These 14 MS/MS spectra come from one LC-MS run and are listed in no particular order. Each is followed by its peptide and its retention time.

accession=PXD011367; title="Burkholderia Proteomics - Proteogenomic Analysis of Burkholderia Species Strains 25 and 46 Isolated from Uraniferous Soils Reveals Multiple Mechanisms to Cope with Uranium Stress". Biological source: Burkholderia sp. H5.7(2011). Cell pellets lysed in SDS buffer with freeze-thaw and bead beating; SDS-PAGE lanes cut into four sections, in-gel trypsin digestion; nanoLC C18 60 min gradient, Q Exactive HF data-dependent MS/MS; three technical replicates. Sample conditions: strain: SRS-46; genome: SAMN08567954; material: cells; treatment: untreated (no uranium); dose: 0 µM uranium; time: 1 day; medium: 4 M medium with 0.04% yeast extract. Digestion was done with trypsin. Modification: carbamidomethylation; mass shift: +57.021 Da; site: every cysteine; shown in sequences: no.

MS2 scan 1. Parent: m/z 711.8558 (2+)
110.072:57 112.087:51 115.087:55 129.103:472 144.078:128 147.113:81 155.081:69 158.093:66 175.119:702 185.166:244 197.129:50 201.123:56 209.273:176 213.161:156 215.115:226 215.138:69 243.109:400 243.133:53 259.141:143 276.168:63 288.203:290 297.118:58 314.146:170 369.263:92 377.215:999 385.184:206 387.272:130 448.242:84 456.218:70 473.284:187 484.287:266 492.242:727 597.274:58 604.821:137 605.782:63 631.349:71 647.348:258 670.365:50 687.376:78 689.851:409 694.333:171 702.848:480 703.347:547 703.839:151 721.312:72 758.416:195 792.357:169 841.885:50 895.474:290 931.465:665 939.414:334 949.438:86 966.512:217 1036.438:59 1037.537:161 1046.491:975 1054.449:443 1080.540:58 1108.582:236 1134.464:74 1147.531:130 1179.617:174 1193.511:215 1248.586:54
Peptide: VLRDFANDDTTR
Conf.: 0.99
Peaks accounted for:
mz,ion
112.087,immonium R-NH3
158.093,y(1)-NH3
175.119,y(1)
185.166,a(2)
213.161,b(2)
259.141,y(2)-NH3
276.168,y(2)
369.263,b(3)
377.215,y(3)
484.287,b(4)
492.242,y(4)
597.274,y(10)-NH3(2+)
605.782,y(10)(2+)
631.349,b(5)
702.848,prec-H2O(2+)
703.347,prec-NH3(2+)
721.312,y(6)
792.357,y(7)
931.465,b(8)
939.414,y(8)
1036.438,y(9)-H2O
1046.491,b(9)
1054.449,y(9)
1147.531,b(10)
1193.511,y(10)-NH3
1248.586,b(11)
Recorded at 25.8 min

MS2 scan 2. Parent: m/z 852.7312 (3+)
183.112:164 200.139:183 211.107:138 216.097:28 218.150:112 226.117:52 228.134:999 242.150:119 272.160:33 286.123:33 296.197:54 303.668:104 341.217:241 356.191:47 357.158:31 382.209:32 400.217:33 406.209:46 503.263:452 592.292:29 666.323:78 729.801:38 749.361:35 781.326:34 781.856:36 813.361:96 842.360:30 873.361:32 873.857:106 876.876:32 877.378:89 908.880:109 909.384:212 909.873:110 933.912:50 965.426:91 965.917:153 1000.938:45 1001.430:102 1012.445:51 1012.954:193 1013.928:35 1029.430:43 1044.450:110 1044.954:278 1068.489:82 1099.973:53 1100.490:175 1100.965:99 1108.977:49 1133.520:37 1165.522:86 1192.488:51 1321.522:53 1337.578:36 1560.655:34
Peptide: LNLQSAIAGETHEYTDM[Oxidation]YPGMAK
Conf.: 0.99
Peaks accounted for:
mz,ion
200.139,a(2)
211.107,b(2)-NH3
216.097,internal-QS
218.150,y(2)
228.134,b(2)
242.150,internal-LQ
272.160,internal-SAI
286.123,internal-PGM
341.217,b(3)
356.191,internal-NLQ
357.158,internal-PGMA
400.217,internal-LQSA
406.209,y(4)
503.263,y(5)
666.323,y(6)
729.801,y(12)(2+)
749.361,y(7)-CH4SO
813.361,y(7)
873.361,y(15)(2+)
876.876,y(16)-CH4SO(2+)
908.880,y(16)(2+)
909.384,y(16)(2+)+i
965.426,y(17)(2+)
1000.938,y(18)(2+)
1029.430,y(9)
1044.450,y(19)(2+)
1099.973,y(20)-NH3(2+)
1192.488,y(10)
1321.522,y(11)
Recorded at 44.6 min

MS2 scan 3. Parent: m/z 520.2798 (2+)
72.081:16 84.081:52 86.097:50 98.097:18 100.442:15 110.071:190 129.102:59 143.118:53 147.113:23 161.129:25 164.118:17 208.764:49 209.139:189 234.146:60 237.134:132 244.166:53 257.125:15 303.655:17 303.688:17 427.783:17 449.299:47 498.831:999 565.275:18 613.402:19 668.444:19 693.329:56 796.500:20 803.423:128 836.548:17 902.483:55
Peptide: HVAEQQLSK
Conf.: 0.99
Peaks accounted for:
mz,ion
72.081,immonium V
84.081,immonium K-NH3
86.097,immonium L/I
110.071,immonium H
129.102,y(1)-H2O
147.113,y(1)
209.139,a(2)
234.146,y(2)
237.134,b(2)
565.275,b(5)
693.329,b(6)
803.423,y(7)
902.483,y(8)
Recorded at 20.2 min

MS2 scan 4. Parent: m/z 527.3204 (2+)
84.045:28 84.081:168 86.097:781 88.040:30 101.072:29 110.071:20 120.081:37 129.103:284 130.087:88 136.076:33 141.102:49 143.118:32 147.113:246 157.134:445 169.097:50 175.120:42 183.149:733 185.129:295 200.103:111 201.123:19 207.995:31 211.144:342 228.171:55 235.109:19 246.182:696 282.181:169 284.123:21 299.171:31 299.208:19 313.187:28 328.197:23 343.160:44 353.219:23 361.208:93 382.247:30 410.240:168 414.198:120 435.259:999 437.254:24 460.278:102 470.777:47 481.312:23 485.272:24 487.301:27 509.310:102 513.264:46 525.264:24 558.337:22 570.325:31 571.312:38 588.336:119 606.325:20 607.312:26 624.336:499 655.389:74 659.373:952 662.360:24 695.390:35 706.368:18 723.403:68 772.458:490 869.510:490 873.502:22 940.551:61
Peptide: IAPLAQVDVK
Conf.: 0.99
Peaks accounted for:
mz,ion
84.045,immonium Q-NH3
84.081,immonium K-NH3
86.097,immonium L/I
88.040,immonium D
101.072,immonium Q
129.103,y(1)-H2O
130.087,y(1)-NH3
141.102,internal-AP-CO
147.113,y(1)
157.134,a(2)
169.097,internal-AP
183.149,internal-PL-CO
185.129,b(2)
200.103,internal-AQ
211.144,internal-PL
228.171,y(2)-H2O
246.182,y(2)
282.181,b(3)
299.171,internal-AQV
313.187,internal-LAQ
343.160,internal-QVD
353.219,internal-APLA
361.208,y(3)
410.240,internal-PLAQ
414.198,internal-AQVD
435.259,y(8)(2+)
460.278,y(4)
470.777,y(9)(2+)
509.310,internal-PLAQV
570.325,y(5)-H2O
571.312,y(5)-NH3
588.336,y(5)
624.336,internal-PLAQVD
659.373,y(6)
772.458,y(7)
869.510,y(8)
940.551,y(9)
Recorded at 32.8 min

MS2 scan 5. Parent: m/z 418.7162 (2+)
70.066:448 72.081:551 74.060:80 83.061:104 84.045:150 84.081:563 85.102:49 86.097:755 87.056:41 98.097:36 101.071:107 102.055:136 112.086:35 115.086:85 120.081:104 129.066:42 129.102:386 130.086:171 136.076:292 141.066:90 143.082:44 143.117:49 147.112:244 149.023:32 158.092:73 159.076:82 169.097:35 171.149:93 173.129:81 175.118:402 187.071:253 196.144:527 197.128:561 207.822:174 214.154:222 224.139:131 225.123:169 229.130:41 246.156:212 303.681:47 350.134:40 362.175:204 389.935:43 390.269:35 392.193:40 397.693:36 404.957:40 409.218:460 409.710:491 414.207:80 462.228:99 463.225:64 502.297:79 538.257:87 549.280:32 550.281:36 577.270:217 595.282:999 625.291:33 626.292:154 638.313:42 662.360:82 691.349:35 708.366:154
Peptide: QLGEYAR
Conf.: 0.99
Peaks accounted for:
mz,ion
84.045,immonium E-H2O
86.097,immonium L/I
101.071,a(1)
102.055,immonium E
112.086,immonium R-NH3
136.076,immonium Y
158.092,y(1)-NH3
159.076,internal-GE-CO
175.118,y(1)
187.071,internal-GE
214.154,a(2)
224.139,b(2)-H2O
225.123,b(2)-NH3
229.130,y(2)-NH3
246.156,y(2)
350.134,internal-GEY
392.193,y(3)-NH3
409.218,y(3)
409.710,prec-H2O(2+)
538.257,y(4)
577.270,y(5)-H2O
595.282,y(5)
708.366,y(6)
Recorded at 23.7 min

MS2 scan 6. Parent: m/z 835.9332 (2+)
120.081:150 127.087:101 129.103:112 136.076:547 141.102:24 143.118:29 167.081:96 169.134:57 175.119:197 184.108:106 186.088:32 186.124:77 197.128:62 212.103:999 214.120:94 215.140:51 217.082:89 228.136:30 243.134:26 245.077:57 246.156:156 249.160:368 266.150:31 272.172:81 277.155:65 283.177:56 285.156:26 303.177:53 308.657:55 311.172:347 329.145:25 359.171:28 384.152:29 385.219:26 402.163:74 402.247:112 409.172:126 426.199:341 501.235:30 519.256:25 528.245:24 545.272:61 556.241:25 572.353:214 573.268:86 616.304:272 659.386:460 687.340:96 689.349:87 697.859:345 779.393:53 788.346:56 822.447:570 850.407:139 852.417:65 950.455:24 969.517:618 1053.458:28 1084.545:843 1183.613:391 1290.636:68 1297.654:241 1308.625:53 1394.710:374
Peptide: LYPNVDFYSGIVQR
Conf.: 0.99
Peaks accounted for:
mz,ion
120.081,immonium F
136.076,immonium Y
175.119,y(1)
184.108,internal-PN-CO
186.124,internal-NV-CO
212.103,internal-PN
214.120,internal-NV
228.136,internal-VQ
249.160,a(2)
277.155,b(2)
303.177,y(2)
311.172,internal-PNV
329.145,internal-NVD
385.219,y(3)-NH3
402.247,y(3)
426.199,internal-PNVD
572.353,y(5)
573.268,internal-PNVDF
659.386,y(6)
689.349,y(12)-NH3(2+)
697.859,y(12)(2+)
779.393,y(13)(2+)
822.447,y(7)
969.517,y(8)
1084.545,y(9)
1183.613,y(10)
1297.654,y(11)
1394.710,y(12)
Recorded at 46.4 min

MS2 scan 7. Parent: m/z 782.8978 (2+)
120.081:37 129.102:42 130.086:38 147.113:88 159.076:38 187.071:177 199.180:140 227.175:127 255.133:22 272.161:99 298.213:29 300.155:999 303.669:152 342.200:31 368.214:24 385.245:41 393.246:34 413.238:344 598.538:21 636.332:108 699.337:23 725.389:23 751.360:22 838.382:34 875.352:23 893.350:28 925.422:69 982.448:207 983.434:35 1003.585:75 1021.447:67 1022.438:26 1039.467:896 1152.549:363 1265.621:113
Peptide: DAILLGGSSDNEFVK
Conf.: 0.99
Peaks accounted for:
mz,ion
120.081,immonium F
129.102,y(1)-H2O
130.086,y(1)-NH3
147.113,y(1)
159.076,a(2)
187.071,b(2)
199.180,internal-IL-CO
227.175,internal-IL
272.161,a(3)
298.213,internal-AIL
300.155,b(3)
385.245,a(4)
393.246,y(3)
413.238,b(4)
636.332,y(5)
751.360,y(6)
925.422,y(8)
982.448,y(9)
1021.447,y(10)-H2O
1022.438,y(10)-NH3
1039.467,y(10)
1152.549,y(11)
1265.621,y(12)
Recorded at 43.1 min

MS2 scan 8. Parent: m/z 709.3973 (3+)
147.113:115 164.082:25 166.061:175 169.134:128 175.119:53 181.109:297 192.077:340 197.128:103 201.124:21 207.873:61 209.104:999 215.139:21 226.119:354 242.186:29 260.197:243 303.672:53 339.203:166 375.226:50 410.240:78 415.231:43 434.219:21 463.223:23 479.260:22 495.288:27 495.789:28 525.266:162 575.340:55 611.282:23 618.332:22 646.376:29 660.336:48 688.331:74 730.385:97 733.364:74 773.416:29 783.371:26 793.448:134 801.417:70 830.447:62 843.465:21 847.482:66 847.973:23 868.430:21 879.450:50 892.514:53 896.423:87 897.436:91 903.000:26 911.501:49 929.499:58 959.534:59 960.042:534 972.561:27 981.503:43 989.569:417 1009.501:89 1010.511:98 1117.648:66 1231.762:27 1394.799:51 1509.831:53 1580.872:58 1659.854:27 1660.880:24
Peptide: AHPQIADYLKPVFASLDLK
Conf.: 0.99
Peaks accounted for:
mz,ion
147.113,y(1)
169.134,internal-PV-CO
181.109,a(2)
197.128,internal-PV
201.124,internal-SL
209.104,b(2)
226.119,internal-PQ
242.186,y(2)-H2O
260.197,y(2)
339.203,internal-PQI
375.226,y(3)
410.240,internal-PQIA
434.219,b(4)
463.223,internal-IADY
495.288,y(9)(2+)
495.789,y(9)(2+)+i
525.266,internal-PQIAD
575.340,y(5)
618.332,b(6)
646.376,y(6)
688.331,internal-PQIADY
733.364,b(7)
793.448,y(7)
868.430,a(8)
892.514,y(8)
896.423,b(8)
959.534,y(17)(2+)
989.569,y(9)
1009.501,b(9)
1010.511,b(9)+i
1117.648,y(10)
Recorded at 54.6 min

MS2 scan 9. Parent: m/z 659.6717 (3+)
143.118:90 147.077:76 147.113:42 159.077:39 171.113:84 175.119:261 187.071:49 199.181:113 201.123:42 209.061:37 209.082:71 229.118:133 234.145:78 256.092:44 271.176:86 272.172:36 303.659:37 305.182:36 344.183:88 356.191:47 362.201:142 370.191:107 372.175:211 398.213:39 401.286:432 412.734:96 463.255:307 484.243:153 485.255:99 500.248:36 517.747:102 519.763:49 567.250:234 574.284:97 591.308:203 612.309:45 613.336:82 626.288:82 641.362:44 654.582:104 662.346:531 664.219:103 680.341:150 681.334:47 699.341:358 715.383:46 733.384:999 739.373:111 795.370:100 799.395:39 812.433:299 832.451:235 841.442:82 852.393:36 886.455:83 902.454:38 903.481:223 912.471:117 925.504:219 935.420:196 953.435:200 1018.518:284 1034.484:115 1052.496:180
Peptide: HSDQVIDGTVILSVDNHK
Conf.: 0.99
Peaks accounted for:
mz,ion
147.113,y(1)
398.213,y(3)
463.255,y(8)(2+)
517.747,b(10)-H2O(2+)
567.250,b(5)
574.284,b(11)-H2O(2+)
612.309,y(5)
680.341,b(6)
681.334,y(6)-H2O
699.341,y(6)
795.370,b(7)
812.433,y(7)
852.393,b(8)
925.504,y(8)
935.420,b(9)-H2O
953.435,b(9)
1034.484,b(10)-H2O
1052.496,b(10)
Recorded at 37.7 min

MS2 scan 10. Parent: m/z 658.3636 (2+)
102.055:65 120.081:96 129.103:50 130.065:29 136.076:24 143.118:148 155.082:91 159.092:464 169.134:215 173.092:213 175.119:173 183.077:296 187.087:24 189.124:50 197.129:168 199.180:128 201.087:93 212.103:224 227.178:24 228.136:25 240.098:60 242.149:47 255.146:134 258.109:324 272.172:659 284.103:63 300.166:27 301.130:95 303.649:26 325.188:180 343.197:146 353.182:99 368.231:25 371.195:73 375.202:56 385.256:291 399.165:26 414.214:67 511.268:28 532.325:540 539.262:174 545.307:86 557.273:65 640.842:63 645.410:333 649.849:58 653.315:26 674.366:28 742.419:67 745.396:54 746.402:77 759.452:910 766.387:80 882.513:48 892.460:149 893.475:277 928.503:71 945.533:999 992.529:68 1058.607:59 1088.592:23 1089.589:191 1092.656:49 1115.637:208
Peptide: EAGLWNLFLPR
Conf.: 0.99
Peaks accounted for:
mz,ion
102.055,a(1)
120.081,immonium F
159.092,immonium W
173.092,a(2)
175.119,y(1)
183.077,b(2)-H2O
201.087,b(2)
228.136,internal-NL
240.098,b(3)-H2O
242.149,internal-AGL
255.146,y(2)-NH3
258.109,b(3)
272.172,y(2)
301.130,internal-WN
343.197,a(4)
353.182,b(4)-H2O
368.231,y(3)-NH3
371.195,b(4)
375.202,internal-NLF
385.256,y(3)
414.214,internal-LWN
532.325,y(4)
539.262,b(5)-H2O
557.273,b(5)
645.410,y(5)
649.849,prec-NH3(2+)
742.419,y(6)-NH3
759.452,y(6)
766.387,b(7)-H2O
928.503,y(7)-NH3
945.533,y(7)
1058.607,y(8)
1115.637,y(9)
Recorded at 54.7 min

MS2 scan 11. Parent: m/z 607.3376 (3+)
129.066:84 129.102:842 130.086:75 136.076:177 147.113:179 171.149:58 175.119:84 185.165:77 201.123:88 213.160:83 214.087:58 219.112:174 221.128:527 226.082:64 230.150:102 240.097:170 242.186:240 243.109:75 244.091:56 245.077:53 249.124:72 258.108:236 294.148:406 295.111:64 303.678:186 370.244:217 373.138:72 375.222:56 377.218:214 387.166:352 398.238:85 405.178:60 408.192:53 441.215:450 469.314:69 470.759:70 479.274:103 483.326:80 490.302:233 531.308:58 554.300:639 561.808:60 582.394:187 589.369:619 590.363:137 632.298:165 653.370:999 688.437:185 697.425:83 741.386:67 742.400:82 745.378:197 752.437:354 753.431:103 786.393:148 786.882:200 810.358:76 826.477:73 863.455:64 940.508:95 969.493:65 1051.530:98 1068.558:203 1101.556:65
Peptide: IKQIVDENQVVLFM[Oxidation]K
Conf.: 0.99
Peaks accounted for:
mz,ion
129.102,y(1)-H2O
130.086,y(1)-NH3
147.113,y(1)
230.150,y(2)-CH4SO
242.186,b(2)
294.148,y(2)
370.244,b(3)
377.218,y(3)-CH4SO
408.192,internal-LFM[Oxidation]
441.215,y(3)
469.314,internal-KQIV
470.759,b(8)(2+)
483.326,b(4)
490.302,y(4)-CH4SO
554.300,y(4)
582.394,b(5)
589.369,y(5)-CH4SO
653.370,y(5)
688.437,y(6)-CH4SO
697.425,b(6)
752.437,y(6)
940.508,b(8)
1051.530,b(9)-NH3
1068.558,b(9)
Recorded at 39.6 min

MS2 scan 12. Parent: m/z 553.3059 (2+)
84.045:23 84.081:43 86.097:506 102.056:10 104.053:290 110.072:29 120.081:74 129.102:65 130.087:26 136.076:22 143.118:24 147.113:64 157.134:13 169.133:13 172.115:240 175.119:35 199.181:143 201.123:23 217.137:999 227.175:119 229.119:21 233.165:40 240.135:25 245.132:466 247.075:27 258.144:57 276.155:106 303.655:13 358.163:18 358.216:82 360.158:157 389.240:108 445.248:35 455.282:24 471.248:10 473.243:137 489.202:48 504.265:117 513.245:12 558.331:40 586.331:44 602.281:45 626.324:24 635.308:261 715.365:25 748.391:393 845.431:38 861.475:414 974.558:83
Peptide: MLILMDIEK
Conf.: 0.99
Peaks accounted for:
mz,ion
84.045,immonium E-H2O
84.081,immonium K-NH3
86.097,immonium L/I
102.056,immonium E
104.053,immonium M
129.102,y(1)-H2O
130.087,y(1)-NH3
147.113,y(1)
199.181,internal-LI-CO
201.123,internal-DI-CO
217.137,a(2)
227.175,internal-LI
229.119,internal-DI
245.132,b(2)
247.075,internal-MD
258.144,y(2)-H2O
276.155,y(2)
358.163,internal-DIE
358.216,b(3)
360.158,internal-LMD
389.240,y(3)
473.243,internal-ILMD
489.202,internal-MDIE
504.265,y(4)
635.308,y(5)
748.391,y(6)
861.475,y(7)
974.558,y(8)
Recorded at 45.5 min

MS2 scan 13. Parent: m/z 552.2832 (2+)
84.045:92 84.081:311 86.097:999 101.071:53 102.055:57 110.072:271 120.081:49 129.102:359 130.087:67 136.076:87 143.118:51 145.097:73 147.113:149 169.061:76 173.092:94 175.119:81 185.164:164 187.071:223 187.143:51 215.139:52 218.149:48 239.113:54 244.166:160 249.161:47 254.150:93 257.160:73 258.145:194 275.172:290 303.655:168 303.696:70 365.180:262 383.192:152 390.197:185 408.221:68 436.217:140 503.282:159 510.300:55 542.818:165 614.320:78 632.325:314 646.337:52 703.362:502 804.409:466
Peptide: EGLTAELDQK
Conf.: 0.99
Peaks accounted for:
mz,ion
84.045,immonium E-H2O
84.081,immonium K-NH3
86.097,immonium L/I
101.071,immonium Q
102.055,a(1)
129.102,y(1)-H2O
130.087,y(1)-NH3
145.097,internal-TA-CO
147.113,y(1)
169.061,b(2)-H2O
173.092,internal-TA
187.071,b(2)
187.143,internal-LT-CO
215.139,internal-LT
257.160,y(2)-H2O
258.145,y(2)-NH3
275.172,y(2)
383.192,b(4)-H2O
390.197,y(3)
503.282,y(4)
614.320,y(5)-H2O
632.325,y(5)
703.362,y(6)
804.409,y(7)
Recorded at 30.8 min

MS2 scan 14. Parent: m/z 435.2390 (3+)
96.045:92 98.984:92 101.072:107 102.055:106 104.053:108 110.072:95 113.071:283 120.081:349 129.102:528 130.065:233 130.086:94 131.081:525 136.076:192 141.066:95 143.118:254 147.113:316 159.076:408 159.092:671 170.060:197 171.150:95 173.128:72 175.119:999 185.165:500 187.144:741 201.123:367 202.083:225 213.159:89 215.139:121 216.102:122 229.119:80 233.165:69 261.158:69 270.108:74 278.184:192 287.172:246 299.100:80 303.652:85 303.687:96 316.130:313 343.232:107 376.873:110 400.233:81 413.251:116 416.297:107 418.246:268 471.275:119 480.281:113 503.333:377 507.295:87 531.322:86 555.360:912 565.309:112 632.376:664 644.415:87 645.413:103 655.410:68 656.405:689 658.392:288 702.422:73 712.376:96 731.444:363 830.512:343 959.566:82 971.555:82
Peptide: GTWEVVETVRK
Conf.: 0.99
Peaks accounted for:
mz,ion
102.055,immonium E
129.102,y(1)-H2O
130.086,y(1)-NH3
131.081,a(2)
141.066,b(2)-H2O
147.113,y(1)
159.076,b(2)
159.092,immonium W
471.275,y(8)-H2O(2+)
480.281,y(8)(2+)
503.333,y(4)
632.376,y(5)
731.444,y(6)
830.512,y(7)
959.566,y(8)
Recorded at 32.9 min